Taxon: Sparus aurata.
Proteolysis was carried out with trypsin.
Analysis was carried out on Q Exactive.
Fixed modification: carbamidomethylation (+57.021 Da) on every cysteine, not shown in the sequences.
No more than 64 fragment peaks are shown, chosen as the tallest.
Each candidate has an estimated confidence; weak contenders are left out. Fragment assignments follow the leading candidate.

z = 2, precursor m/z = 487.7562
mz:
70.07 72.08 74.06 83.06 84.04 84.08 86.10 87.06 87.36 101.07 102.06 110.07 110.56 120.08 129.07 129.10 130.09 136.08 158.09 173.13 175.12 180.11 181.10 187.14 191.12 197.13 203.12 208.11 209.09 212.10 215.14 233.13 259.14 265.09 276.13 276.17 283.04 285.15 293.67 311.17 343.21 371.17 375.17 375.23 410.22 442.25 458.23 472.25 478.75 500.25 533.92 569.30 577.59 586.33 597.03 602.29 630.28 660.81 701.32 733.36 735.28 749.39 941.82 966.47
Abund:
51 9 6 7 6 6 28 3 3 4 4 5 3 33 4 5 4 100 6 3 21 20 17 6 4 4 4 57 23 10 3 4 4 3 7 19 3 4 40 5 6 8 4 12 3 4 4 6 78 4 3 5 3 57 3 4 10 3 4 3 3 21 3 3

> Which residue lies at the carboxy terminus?
Arginine, R.

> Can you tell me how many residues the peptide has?
8 residues long.

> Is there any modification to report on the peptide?
None.

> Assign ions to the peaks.
Imm-P at 70.07; Imm-V at 72.08; Imm-T at 74.06; Imm-Q-NH3 at 84.04; Imm-N at 87.06; a1 at 101.07; Imm-Y at 136.08; y1-NH3 at 158.09; y1 at 175.12; b2-H2O at 208.11; b2-NH3 at 209.09; internal-PN at 212.10; y2-NH3 at 259.14; y2 at 276.17; y5-NH3++ at 285.15; y5++ at 293.67; internal-PNV at 311.17; b3-H2O at 371.17; internal-YPN at 375.17; y3 at 375.23; y4-NH3 at 472.25; prec-H2O++ at 478.75; y5-NH3 at 569.30; y5 at 586.33; y6 at 749.39

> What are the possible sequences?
{"QPYPNVTR": "99%"}